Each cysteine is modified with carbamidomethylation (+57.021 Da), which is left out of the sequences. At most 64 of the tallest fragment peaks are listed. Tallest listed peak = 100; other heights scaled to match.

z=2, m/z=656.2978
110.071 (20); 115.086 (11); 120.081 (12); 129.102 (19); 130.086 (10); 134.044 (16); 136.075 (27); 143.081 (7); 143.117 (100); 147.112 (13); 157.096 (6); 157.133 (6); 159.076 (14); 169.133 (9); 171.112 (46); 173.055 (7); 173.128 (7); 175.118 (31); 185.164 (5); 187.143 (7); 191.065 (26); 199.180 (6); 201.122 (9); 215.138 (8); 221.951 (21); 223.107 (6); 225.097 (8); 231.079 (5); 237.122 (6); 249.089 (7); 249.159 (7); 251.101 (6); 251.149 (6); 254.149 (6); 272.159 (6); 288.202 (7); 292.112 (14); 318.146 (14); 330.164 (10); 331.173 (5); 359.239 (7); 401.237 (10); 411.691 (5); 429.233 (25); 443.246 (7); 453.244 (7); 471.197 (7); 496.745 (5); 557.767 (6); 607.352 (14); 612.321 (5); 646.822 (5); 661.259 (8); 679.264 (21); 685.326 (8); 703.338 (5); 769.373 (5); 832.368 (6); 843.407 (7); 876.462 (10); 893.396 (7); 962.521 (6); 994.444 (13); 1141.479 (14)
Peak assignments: 134.044 -> y1 +D, 191.065 -> y2 +G, 292.112 -> y3 +T, 679.264 -> y6 +HSY, 893.396 -> y8 +TI, 994.444 -> y9 +T, 1141.479 -> y10 +M(ox), 171.112 -> b2 +GI, 318.146 -> b3 +M(ox), 173.055 -> y2-H2O, 661.259 -> y6-H2O, 254.149 -> b3-CH4SO, 143.117 -> a2, 159.076 -> TG internal, 187.143 -> TI-CO internal, 215.138 -> TI internal, 223.107 -> SY-CO internal, 225.097 -> HS internal, 231.079 -> M(ox)T-H2O internal, 249.089 -> M(ox)T internal, 251.101 -> SY internal, 251.149 -> IH internal, 453.244 -> TTIH internal, 110.071 -> imm(H), 136.075 -> imm(Y)
Peptide: GIM(ox)TTIHSYTGD [0.99]
Molecular formula: C55H86N14O21S

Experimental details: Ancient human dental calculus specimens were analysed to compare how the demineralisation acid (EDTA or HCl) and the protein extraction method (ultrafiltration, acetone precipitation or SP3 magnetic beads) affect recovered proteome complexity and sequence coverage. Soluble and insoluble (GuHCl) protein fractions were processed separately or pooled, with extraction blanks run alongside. The peptides result from digestion with trypsin.